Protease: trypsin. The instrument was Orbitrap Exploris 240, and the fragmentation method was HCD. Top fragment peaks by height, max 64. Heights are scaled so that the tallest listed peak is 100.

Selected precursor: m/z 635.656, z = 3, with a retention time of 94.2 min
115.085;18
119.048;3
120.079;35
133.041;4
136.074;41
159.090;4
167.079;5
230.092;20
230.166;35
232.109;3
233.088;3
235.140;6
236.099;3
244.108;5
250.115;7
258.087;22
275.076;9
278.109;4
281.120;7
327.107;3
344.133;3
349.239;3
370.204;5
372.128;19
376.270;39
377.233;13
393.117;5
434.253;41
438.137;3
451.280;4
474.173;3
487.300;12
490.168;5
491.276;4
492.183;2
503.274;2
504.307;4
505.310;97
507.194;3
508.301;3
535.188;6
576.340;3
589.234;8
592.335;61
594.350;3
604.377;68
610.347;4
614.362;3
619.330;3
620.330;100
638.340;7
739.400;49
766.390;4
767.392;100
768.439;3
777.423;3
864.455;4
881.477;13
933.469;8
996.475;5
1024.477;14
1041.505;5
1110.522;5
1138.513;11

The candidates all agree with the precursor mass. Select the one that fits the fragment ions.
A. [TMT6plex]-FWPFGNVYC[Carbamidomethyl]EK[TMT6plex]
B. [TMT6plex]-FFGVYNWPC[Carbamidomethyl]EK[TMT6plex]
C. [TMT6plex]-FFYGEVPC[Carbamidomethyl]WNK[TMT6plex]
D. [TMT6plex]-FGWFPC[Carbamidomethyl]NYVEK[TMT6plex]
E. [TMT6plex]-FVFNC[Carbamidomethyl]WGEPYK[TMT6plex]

[TMT6plex]-FGWFPC[Carbamidomethyl]NYVEK[TMT6plex], listed as D.

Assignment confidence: 99%
Ion assignments: 120.079 -> imm. F, 133.041 -> imm. C(cam), 136.074 -> imm. Y, 159.090 -> imm. W, 230.092 -> internal-PC[Carbamidomethyl]-CO, 230.166 -> whole tag, 250.115 -> internal-NY-CO, 258.087 -> internal-PC[Carbamidomethyl], 275.076 -> internal-C[Carbamidomethyl]N, 278.109 -> internal-NY, 349.239 -> a1, 372.128 -> internal-PC[Carbamidomethyl]N, 376.270 -> y1, 377.233 -> b1, 434.253 -> b2, 438.137 -> internal-C[Carbamidomethyl]NY, 487.300 -> y2-H2O, 505.310 -> y2, 535.188 -> internal-PC[Carbamidomethyl]NY, 592.335 -> a3, 604.377 -> y3, 620.330 -> b3, 739.400 -> a4, 767.392 -> b4, 864.455 -> b5, 881.477 -> y5, 996.475 -> a6, 1024.477 -> b6, 1041.505 -> y6, 1110.522 -> a7, 1138.513 -> b7